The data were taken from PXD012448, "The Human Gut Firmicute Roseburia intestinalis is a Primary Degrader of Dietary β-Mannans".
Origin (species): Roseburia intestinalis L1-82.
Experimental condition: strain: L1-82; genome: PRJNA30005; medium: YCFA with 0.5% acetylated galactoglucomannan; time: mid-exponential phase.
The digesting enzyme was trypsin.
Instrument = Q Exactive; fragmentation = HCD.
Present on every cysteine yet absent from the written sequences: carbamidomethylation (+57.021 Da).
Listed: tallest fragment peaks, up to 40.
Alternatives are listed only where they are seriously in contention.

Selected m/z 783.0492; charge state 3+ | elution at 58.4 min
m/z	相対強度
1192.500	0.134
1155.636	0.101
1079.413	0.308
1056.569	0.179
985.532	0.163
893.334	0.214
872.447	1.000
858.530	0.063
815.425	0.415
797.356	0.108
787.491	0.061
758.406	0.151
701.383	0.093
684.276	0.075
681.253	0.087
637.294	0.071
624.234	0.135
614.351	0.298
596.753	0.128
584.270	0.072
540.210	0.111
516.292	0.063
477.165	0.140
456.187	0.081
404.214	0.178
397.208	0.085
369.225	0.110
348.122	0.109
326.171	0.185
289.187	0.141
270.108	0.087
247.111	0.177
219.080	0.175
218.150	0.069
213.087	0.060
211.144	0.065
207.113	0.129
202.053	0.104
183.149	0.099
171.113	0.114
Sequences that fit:
- AM(ox)EEFGPDWIVAIGGGSPIDAAK: 99%
Theoretical neutral mass: 2346.1202 Da
Bonds covered: 18 of 22
Protein's organism: Roseburia intestinalis
Measured neutral mass: 2346.126 Da
Matched peaks:
171.11,internal VA
183.15,internal PI-28
211.14,internal PI
213.09,internal PD
218.15,y2
219.08,b2
270.11,internal GPD
289.19,y3
326.17,internal PID
348.12,b3
397.21,internal PIDA
404.21,y4
456.19,internal GPDW
477.17,b4
614.35,y6
624.23,b5
681.25,b6
701.38,y7
758.41,y8
815.43,y9
872.45,y10
893.33,b8
985.53,y11
1056.57,y12
1079.41,b9
1155.64,y13
1192.50,b10